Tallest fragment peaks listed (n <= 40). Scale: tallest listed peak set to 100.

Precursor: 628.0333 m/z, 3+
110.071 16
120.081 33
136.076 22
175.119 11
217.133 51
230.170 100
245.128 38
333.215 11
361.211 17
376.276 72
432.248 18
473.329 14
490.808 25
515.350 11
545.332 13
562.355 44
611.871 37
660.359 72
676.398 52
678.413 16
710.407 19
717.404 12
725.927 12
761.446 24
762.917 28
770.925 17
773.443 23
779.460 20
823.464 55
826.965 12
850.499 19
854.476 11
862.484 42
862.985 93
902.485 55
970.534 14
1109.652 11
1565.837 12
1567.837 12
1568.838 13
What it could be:
* (tmt)-MALDIEIATYRK(tmt), 0.99
Formula: C79[13C]8H146N18[15N]2O23S | Theoretical neutral mass: 1881.0800 Da | Precursor mass error: -1.0 ppm | Intensity explained: 49% | Bond coverage: 7 of 11 | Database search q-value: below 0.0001
Peak assignments:
110.071 16 unassigned
120.081 33 unassigned
136.076 22 imm(Y)
175.119 11 unassigned
217.133 51 unassigned
230.170 100 cleaved tag
245.128 38 unassigned
333.215 11 a1+
361.211 17 b1+
376.276 72 y1+
432.248 18 b2+
473.329 14 unassigned
490.808 25 y6++
515.350 11 y2-NH3+
545.332 13 b3+
562.355 44 unassigned
611.871 37 y8++
660.359 72 b4+
676.398 52 unassigned
678.413 16 y3-NH3+
710.407 19 unassigned
717.404 12 unassigned
725.927 12 y10++
761.446 24 y11++
762.917 28 unassigned
770.925 17 unassigned
773.443 23 b5+
779.460 20 y4-NH3+
823.464 55 unassigned
826.965 12 unassigned
850.499 19 y5-NH3+
854.476 11 unassigned
862.484 42 unassigned
862.985 93 unassigned
902.485 55 b6+
970.534 14 unassigned
1109.652 11 y7+
1565.837 12 unassigned
1567.837 12 unassigned
1568.838 13 unassigned

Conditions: The sample was obtained from Mus musculus. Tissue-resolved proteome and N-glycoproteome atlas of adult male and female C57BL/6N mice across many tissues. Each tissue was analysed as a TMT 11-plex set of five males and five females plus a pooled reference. Sample details: strain: C57BL/6N; sex: male and female mixed in TMT set. Proteins were subjected to digestion with trypsin. Spectra were acquired by HCD fragmentation; the instrument was Orbitrap Exploris 240.